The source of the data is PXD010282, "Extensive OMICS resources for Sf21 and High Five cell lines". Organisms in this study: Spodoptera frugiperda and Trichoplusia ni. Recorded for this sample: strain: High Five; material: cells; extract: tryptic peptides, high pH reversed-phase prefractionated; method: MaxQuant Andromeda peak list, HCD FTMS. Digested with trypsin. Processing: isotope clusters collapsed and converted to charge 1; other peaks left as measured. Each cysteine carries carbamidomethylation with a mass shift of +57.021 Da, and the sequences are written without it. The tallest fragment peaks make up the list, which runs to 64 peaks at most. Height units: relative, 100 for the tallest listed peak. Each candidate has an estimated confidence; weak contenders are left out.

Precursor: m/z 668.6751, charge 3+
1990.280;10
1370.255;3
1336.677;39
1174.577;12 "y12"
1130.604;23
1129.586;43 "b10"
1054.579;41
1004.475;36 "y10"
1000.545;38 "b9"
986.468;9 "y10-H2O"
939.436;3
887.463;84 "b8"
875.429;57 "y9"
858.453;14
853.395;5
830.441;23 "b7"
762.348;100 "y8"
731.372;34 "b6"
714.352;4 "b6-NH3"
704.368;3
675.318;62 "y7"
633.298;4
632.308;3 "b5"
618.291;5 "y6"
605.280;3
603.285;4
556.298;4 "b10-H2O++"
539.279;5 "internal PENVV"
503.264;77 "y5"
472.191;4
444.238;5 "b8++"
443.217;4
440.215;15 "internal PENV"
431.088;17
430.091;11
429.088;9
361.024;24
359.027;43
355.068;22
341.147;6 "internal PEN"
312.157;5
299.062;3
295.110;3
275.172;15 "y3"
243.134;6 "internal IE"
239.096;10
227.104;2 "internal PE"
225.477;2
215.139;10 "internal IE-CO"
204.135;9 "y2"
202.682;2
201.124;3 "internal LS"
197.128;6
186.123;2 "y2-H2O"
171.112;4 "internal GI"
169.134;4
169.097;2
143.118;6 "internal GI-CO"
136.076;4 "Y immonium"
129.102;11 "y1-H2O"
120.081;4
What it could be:
- KYPENVVGIELSGDPMAGK	secure
Elemental formula: C88H142N22O29S | Precursor error: +0.0 ppm | Matched intensity: 68% | Bond coverage: 12 of 18 | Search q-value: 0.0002 | Source protein: Adenosine deaminase-like protein (LOC113507292, A0A7E5WZS7) | Protein positions: 165-183 | Observed mass: 2003.003 Da